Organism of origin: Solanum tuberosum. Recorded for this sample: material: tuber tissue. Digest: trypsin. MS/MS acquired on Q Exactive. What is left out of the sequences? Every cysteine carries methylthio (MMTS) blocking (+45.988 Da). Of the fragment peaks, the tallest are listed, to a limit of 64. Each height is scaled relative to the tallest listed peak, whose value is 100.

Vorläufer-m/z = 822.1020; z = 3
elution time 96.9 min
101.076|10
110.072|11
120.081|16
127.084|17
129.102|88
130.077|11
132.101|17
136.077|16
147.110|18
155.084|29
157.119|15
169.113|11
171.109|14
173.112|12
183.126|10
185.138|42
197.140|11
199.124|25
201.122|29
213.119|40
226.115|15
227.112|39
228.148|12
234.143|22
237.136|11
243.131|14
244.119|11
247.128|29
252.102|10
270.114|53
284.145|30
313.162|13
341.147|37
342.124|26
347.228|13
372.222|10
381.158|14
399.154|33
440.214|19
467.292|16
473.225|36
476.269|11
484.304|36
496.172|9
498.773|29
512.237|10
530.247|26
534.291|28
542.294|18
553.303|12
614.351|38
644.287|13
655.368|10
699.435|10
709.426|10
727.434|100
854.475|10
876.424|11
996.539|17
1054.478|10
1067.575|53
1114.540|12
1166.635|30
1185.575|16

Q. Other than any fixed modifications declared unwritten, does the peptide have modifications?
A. None to report.

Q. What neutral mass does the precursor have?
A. The calculation (m/z − 1.00728) × 3 returns 2463.284 Da.

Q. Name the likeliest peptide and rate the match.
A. SGVKLEIPDGAVIANKDINGPEDI
Certainty: 99%

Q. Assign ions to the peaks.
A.
132.101	y1
247.128	y2
341.147	int(PDGA)
372.222	b4
399.154	int(GPED)
440.214	int(PDGAV)
473.225	y4
498.773	b10++
512.237	y5-H2O
530.247	y5
534.291	b11++
553.303	int(PDGAVI)
614.351	b6
644.287	y6
709.426	b7-H2O
727.434	b7
854.475	b17++
996.539	b10
1067.575	b11
1114.540	y10
1166.635	b12
1185.575	y11

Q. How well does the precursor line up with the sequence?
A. Against the calculated m/z of 822.1025, the error is -0.6 ppm.

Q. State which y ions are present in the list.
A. y1, y2, y4, y5, y6, y10 and y11.

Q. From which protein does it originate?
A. UTP--glucose-1-phosphate uridylyltransferase (P19595), residues 454 to 477; the same sequence is also encoded elsewhere (other genes: 5).